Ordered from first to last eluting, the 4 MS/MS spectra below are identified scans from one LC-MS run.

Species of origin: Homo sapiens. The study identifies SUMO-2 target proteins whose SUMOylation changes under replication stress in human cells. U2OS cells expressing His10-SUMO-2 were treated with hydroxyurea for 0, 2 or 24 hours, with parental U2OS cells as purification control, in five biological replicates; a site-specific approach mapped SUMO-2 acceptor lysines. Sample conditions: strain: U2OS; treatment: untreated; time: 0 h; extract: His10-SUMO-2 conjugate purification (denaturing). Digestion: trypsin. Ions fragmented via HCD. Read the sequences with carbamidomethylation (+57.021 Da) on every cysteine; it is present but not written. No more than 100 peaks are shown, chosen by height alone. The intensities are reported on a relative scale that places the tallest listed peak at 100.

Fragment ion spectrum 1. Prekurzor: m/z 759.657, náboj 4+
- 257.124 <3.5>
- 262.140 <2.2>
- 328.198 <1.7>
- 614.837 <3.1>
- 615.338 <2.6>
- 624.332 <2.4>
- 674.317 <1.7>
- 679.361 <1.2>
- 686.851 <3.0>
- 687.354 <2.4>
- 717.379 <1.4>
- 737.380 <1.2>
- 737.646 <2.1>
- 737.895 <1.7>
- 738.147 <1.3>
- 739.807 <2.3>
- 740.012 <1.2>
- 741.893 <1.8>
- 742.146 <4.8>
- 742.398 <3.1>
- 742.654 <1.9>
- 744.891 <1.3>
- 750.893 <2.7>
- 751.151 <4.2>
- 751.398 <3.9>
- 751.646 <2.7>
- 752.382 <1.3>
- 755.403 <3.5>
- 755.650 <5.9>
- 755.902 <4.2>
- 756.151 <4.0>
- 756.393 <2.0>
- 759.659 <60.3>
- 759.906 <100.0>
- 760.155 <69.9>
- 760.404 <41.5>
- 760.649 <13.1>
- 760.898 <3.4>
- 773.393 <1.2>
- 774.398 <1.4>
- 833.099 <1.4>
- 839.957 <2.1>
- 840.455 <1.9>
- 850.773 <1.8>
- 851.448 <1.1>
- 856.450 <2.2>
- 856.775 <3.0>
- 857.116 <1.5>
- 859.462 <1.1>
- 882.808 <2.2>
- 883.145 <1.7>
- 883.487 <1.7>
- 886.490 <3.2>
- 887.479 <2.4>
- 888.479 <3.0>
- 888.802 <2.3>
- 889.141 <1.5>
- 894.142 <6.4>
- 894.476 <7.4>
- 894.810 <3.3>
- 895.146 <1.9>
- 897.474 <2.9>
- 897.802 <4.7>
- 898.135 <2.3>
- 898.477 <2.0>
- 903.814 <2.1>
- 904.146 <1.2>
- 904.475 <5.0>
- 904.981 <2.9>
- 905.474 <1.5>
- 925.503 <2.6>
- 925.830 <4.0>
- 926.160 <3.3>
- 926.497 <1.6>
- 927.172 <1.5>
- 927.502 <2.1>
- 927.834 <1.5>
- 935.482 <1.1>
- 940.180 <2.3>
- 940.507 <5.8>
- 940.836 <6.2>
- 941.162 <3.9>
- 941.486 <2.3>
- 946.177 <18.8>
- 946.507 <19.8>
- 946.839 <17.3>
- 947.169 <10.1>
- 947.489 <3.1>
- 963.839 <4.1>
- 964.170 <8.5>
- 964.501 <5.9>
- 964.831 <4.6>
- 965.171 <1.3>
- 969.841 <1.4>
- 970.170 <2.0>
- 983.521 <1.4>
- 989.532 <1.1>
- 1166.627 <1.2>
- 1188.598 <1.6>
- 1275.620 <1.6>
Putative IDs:
1. AQGVLAAQARAEQLRDEARDLLQAAQDK, 0.99
Bond coverage: 12 of 27; Source protein: Laminin subunit beta-2 (LAMB2, P55268)
Ions assigned: 257.124 is b3 | 262.140 is y2 | 614.837 is y11 2+ | 615.338 is y11 2+ M+1 | 679.361 is y12 2+ | 717.379 is b20 3+ | 741.893 is y27 4+ | 742.146 is y27 4+ M+1 | 742.398 is y27 4+ M+2 | 742.654 is y27 4+ M+3 | 755.403 is precursor-NH3 4+ | 755.650 is precursor-NH3 4+ M+1 | 755.902 is precursor-NH3 4+ M+2 | 756.151 is precursor-NH3 4+ M+3 | 756.393 is y7-NH3 | 759.659 is precursor 4+ | 759.906 is precursor 4+ M+1 | 760.155 is precursor 4+ M+2 | 760.404 is precursor 4+ M+3 | 839.957 is b16 2+ | 840.455 is b16 2+ M+1 | 856.450 is y23 3+ | 882.808 is b25 3+ | 883.145 is b25 3+ M+1 | 883.487 is b25 3+ M+2 | 886.490 is y8 | 894.142 is y24 3+ | 894.476 is y24 3+ M+1 | 894.810 is y24 3+ M+2 | 895.146 is y24 3+ M+3 | 904.475 is b17 2+ | 904.981 is b17 2+ M+1 | 905.474 is b17 2+ M+2 | 925.503 is b26 3+ | 925.830 is b26 3+ M+1 | 926.160 is b26 3+ M+2 | 926.497 is b26 3+ M+3 | 935.482 is y16 2+ | 946.177 is y26 3+ | 946.507 is y26 3+ M+1 | 946.839 is y26 3+ M+2 | 947.169 is y26 3+ M+3 | 963.839 is b27 3+ | 964.170 is b27 3+ M+1 | 964.501 is b27 3+ M+2 | 964.831 is b27 3+ M+3 | 983.521 is y9-H2O | 1166.627 is b12

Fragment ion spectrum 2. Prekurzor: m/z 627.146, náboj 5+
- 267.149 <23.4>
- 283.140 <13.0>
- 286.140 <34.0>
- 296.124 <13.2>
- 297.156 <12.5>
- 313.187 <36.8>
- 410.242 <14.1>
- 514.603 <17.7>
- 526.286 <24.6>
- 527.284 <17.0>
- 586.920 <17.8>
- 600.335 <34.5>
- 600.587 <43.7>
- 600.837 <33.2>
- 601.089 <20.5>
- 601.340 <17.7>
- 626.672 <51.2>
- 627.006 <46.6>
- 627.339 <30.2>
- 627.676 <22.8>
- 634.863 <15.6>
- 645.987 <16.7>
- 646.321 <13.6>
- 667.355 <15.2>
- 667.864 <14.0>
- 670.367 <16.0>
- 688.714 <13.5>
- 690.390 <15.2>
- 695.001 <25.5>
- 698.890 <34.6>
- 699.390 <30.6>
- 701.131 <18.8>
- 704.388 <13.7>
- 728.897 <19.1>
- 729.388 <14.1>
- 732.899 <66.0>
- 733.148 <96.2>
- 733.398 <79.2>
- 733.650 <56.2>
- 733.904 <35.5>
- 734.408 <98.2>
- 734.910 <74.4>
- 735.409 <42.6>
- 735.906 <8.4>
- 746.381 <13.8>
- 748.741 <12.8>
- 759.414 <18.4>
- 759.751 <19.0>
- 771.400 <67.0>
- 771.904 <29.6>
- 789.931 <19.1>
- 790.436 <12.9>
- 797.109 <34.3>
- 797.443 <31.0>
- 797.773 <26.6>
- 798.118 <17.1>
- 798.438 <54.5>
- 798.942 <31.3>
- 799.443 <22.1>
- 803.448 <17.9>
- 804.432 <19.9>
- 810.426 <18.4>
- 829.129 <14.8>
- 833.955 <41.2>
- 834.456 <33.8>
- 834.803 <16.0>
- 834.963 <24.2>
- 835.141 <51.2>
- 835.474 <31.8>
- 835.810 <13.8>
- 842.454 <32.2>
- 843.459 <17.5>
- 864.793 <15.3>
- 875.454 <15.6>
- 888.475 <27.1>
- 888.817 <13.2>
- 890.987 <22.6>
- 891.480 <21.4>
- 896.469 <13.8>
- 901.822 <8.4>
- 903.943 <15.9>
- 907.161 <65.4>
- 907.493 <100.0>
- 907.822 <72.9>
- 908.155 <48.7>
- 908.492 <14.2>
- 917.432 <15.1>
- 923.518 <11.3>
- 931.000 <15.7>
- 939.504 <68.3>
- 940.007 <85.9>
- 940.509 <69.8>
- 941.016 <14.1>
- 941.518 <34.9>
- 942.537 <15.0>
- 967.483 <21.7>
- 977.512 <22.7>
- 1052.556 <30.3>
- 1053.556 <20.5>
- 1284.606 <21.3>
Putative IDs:
1. ALQVGCLLRLEPNAQAQMYRLTLRTSK at M+1, 0.90
Bond coverage: 11 of 26; Source protein: AP-2 complex subunit alpha-1 (AP2A1, O95782)
Ions assigned: 283.140 is PNA internal | 313.187 is b3 | 634.863 is y10 2+ | 698.890 is y11 2+ | 699.390 is y11 2+ M+1 | 732.899 is b13 2+ | 733.398 is b13 2+ M+1 | 733.904 is b13 2+ M+2 | 734.408 is y12 2+ | 734.910 is y12 2+ M+1 | 735.409 is y12 2+ M+2 | 735.906 is y12 2+ M+3 | 759.414 is y19 3+ | 759.751 is y19 3+ M+1 | 789.931 is y13-NH3 2+ | 790.436 is y13-NH3 2+ M+1 | 797.109 is y20 3+ | 797.443 is y20 3+ M+1 | 797.773 is y20 3+ M+2 | 798.438 is y13 2+ | 798.942 is y13 2+ M+1 | 799.443 is y13 2+ M+2 | 833.955 is y14 2+ | 834.456 is y14 2+ M+1 | 834.803 is y21 3+ | 834.963 is y14 2+ M+2 | 835.141 is y21 3+ M+1 | 835.474 is y21 3+ M+2 | 835.810 is y21 3+ M+3 | 907.161 is y23 3+ | 907.493 is y23 3+ M+1 | 907.822 is y23 3+ M+2 | 908.155 is y23 3+ M+3 | 939.504 is y16 2+ | 940.007 is y16 2+ M+1 | 940.509 is y16 2+ M+2 | 941.016 is y16 2+ M+3

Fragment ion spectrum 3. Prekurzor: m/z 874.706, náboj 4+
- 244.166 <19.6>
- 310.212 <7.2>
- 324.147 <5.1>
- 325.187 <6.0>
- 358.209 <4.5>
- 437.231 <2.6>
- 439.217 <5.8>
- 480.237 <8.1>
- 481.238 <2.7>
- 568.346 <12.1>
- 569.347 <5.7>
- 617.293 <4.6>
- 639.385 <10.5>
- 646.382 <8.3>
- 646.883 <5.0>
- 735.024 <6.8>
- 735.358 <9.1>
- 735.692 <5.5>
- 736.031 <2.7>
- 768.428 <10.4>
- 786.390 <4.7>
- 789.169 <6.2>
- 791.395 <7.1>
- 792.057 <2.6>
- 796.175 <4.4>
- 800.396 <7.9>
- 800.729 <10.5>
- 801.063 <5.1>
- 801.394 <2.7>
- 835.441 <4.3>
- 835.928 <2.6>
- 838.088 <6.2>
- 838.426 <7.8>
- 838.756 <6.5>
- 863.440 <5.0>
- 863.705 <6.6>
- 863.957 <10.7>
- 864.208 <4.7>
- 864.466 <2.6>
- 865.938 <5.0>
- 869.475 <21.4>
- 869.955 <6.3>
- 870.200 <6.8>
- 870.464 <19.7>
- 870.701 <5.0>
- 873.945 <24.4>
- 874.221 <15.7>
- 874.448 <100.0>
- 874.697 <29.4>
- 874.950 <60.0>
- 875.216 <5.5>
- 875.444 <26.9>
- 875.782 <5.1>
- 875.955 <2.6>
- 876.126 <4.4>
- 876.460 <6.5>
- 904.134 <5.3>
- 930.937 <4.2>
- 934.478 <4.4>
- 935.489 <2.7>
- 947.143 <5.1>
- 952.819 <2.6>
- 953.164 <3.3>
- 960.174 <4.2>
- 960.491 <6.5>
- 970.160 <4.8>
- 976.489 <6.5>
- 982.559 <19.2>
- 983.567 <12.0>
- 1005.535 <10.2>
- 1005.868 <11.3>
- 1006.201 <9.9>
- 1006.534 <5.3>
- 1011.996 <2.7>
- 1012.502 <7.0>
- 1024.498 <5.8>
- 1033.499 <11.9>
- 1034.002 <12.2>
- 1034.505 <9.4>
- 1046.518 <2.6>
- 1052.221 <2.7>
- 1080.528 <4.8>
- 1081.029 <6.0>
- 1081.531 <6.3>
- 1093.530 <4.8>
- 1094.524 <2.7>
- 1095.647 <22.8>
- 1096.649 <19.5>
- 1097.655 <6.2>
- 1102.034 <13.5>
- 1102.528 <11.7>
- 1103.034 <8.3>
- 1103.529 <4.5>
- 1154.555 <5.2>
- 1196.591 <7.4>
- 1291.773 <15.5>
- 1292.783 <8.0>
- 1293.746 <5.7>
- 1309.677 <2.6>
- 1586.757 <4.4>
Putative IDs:
1. [Carbamyl]-IWHHTFYNELRVAPEEHPTLLTEAPLNPK, 0.99
Bond coverage: 12 of 28
Ions assigned: 244.166 is y2 | 324.147 is WH internal | 325.187 is PLN internal | 358.209 is y3 | 480.237 is b3 | 481.238 is b3 M+1 | 568.346 is y5 | 569.347 is y5 M+1 | 617.293 is b4 | 639.385 is y6 | 735.024 is b17 3+ | 735.358 is b17 3+ M+1 | 735.692 is b17 3+ M+2 | 736.031 is b17 3+ M+3 | 768.428 is y7 | 869.475 is y8 | 870.200 is precursor-H2O 4+ | 874.697 is precursor 4+ | 874.950 is precursor 4+ M+1 | 982.559 is y9 | 983.567 is y9 M+1 | 1024.498 is b16-H2O 2+ | 1033.499 is b16 2+ | 1034.002 is b16 2+ M+1 | 1034.505 is b16 2+ M+2 | 1093.530 is b17-NH3 2+ | 1095.647 is y10 | 1096.649 is y10 M+1 | 1097.655 is y10 M+2 | 1102.034 is b17 2+ | 1102.528 is b17 2+ M+1 | 1103.034 is b17 2+ M+2 | 1103.529 is b17 2+ M+3 | 1293.746 is y12

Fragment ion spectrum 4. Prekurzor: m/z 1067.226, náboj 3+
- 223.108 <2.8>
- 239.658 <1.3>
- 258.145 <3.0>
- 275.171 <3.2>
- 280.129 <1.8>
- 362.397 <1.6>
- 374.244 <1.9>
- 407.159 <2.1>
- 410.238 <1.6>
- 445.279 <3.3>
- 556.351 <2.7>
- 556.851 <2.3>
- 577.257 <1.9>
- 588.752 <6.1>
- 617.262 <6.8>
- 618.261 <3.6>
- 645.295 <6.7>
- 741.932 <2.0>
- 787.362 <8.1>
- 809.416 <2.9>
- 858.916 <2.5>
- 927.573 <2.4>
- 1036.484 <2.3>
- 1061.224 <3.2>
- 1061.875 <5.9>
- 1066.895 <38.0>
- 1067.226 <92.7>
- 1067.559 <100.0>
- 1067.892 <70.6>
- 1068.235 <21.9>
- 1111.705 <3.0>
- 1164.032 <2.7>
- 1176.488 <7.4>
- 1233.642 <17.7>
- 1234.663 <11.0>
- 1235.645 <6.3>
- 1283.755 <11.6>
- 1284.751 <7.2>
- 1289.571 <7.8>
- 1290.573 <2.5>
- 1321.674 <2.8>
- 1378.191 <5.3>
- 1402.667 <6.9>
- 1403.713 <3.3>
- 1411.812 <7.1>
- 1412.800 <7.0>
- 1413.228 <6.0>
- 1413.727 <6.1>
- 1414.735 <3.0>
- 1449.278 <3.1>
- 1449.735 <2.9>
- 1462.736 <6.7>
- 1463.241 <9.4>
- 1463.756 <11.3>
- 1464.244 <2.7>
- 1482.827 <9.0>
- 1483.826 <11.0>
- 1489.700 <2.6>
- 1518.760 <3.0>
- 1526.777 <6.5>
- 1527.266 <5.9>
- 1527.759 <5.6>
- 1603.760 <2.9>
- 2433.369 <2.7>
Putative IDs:
1. NPVCREMSMALLSNLAQGDALAARAIAVQK at M+1, 0.90
Bond coverage: 14 of 29; Source protein: AT-rich interactive domain-containing protein 1B (ARID1B, Q8NFD5)
Ions assigned: 258.145 is y2-NH3 | 275.171 is y2 | 374.244 is y3 | 445.279 is y4 | 556.351 is y11 2+ | 556.851 is y11 2+ M+1 | 588.752 is b10 2+ | 645.295 is b11 2+ | 741.932 is y15 2+ | 858.916 is b15 2+ | 927.573 is y9 | 1061.224 is precursor-NH3 3+ | 1066.895 is precursor 3+ | 1067.226 is precursor 3+ M+1 | 1067.559 is precursor 3+ M+2 | 1067.892 is precursor 3+ M+3 | 1111.705 is y11 | 1176.488 is b10 | 1283.755 is y13 | 1284.751 is y13 M+1 | 1289.571 is b11 | 1290.573 is b11 M+1 | 1402.667 is b12 | 1411.812 is y14 | 1413.228 is b27 2+ | 1413.727 is b27 2+ M+1 | 1462.736 is b28 2+ | 1463.241 is b28 2+ M+1 | 1482.827 is y15 | 1483.826 is y15 M+1 | 1489.700 is b13 | 1526.777 is b29 2+ | 1603.760 is b14